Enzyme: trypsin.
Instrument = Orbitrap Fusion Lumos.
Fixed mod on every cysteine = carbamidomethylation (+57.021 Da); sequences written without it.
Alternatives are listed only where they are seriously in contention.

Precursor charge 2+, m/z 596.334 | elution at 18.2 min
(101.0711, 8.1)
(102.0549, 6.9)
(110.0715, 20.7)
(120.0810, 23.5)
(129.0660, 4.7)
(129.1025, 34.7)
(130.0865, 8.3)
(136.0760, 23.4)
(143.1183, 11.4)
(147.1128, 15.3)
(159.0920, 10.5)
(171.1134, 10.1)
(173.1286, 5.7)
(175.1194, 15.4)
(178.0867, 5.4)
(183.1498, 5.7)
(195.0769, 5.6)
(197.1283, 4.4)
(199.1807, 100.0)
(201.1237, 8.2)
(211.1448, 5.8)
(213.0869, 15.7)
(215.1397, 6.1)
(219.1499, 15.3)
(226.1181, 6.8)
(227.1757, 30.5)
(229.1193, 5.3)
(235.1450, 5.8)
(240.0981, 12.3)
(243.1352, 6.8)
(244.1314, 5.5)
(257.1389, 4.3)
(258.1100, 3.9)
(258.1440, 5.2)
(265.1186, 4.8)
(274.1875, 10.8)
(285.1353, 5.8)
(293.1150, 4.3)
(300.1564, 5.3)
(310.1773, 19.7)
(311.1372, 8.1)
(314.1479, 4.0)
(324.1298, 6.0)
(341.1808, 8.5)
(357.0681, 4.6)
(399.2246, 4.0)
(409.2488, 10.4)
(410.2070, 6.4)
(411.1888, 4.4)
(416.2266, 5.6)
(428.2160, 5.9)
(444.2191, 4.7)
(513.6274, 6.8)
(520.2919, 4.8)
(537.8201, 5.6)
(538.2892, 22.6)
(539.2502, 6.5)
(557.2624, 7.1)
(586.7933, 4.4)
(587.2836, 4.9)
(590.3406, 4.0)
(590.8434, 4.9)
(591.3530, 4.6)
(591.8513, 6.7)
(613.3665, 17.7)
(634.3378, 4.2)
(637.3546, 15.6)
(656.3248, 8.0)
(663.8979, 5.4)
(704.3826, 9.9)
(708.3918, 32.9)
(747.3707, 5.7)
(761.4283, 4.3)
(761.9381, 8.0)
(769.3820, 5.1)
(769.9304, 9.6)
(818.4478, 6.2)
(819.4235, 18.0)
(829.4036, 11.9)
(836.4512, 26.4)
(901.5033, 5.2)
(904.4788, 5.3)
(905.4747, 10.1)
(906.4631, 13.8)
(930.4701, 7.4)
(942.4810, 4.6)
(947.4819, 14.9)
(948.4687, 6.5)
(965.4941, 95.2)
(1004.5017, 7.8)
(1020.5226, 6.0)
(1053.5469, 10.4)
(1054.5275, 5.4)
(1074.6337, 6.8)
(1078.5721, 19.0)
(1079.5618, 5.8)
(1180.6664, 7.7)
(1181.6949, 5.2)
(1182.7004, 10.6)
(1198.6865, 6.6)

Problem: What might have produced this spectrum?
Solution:
* IIEQAVEVYK (prob. 99%)

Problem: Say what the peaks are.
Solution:
a2: 199.1807
y8: 965.4941
y1-H2O: 129.1025
y6: 708.3918
b2: 227.1757
y7: 836.4512
imm. Y: 136.0760
y4: 538.2892
y2: 310.1773
y9: 1078.5721
y7-NH3: 819.4235
y5: 637.3546
y1: 147.1128
y8-H2O: 947.4819
internal EQ-H2O: 240.0981
internal AV-CO: 143.1183
y3: 409.2488
internal AV: 171.1134
y1-NH3: 130.0865
internal VE-CO: 201.1237
imm. Q: 101.0711
imm. E: 102.0549
internal IE: 243.1352
y8-NH3: 948.4687
y7-H2O: 818.4478
internal IE-CO: 215.1397
internal EQAV: 428.2160
internal AVE: 300.1564
internal VE: 229.1193
internal AVEV: 399.2246
internal EQ: 258.1100

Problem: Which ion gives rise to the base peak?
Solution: m/z 199.1807 is due to a2, that is, the first 2 residues (II), charge 1+, minus CO.

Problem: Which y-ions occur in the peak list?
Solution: y1, y2, y3, y4, y5, y6, y7, y8 and y9.

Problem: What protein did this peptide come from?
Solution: Protein translocase subunit SecA (secA, Q9KPH4), residues 739 to 748.

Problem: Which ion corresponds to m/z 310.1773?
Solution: m/z 310.1773: y2, the last 2 residues (YK), charge 1+.